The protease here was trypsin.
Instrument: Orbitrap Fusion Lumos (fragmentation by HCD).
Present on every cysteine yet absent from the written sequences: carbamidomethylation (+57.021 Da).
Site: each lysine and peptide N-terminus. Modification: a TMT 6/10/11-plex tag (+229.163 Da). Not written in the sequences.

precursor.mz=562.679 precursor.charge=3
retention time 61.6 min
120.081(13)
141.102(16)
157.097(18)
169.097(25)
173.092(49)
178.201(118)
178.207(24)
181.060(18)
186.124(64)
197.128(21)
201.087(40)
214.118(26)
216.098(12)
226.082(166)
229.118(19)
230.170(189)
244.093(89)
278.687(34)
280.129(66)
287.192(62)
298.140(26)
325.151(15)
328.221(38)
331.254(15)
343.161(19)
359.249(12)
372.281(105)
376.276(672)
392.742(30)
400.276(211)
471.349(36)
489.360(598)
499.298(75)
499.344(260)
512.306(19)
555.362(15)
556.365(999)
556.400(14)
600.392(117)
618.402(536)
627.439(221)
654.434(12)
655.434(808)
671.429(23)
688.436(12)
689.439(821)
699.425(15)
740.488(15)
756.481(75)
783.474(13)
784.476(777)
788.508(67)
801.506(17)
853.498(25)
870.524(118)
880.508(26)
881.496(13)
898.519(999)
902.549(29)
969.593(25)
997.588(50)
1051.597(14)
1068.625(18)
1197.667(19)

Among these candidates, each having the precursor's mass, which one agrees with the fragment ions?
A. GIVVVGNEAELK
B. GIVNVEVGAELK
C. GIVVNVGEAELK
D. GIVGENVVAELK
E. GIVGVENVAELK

E = GIVGVENVAELK.

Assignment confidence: 99%
Peak annotations: 376.276 (y1) | 489.360 (y2) | 618.402 (y3) | 689.439 (y4) | 788.508 (y5) | 902.549 (y6) | 287.192 (b1) | 400.276 (b2) | 499.344 (b3) | 556.365 (b4) | 655.434 (b5) | 784.476 (b6) | 898.519 (b7) | 997.588 (b8) | 1068.625 (b9) | 1197.667 (b10) | 359.249 (y1-NH3) | 600.392 (y3-H2O) | 671.429 (y4-H2O) | 880.508 (b7-H2O) | 881.496 (b7-NH3) | 1051.597 (b9-NH3) | 372.281 (a2) | 471.349 (a3) | 627.439 (a5) | 756.481 (a6) | 870.524 (a7) | 969.593 (a8) | 157.097 (int VG) | 173.092 (int AE-CO) | 186.124 (int NV-CO) | 201.087 (int AE) | 214.118 (int NV) | 216.098 (int EN-CO) | 226.082 (int EN-H2O) | 229.118 (int VE) | 244.093 (int EN) | 325.151 (int VEN-H2O) | 343.161 (int VEN) | 230.170 (cleaved tag)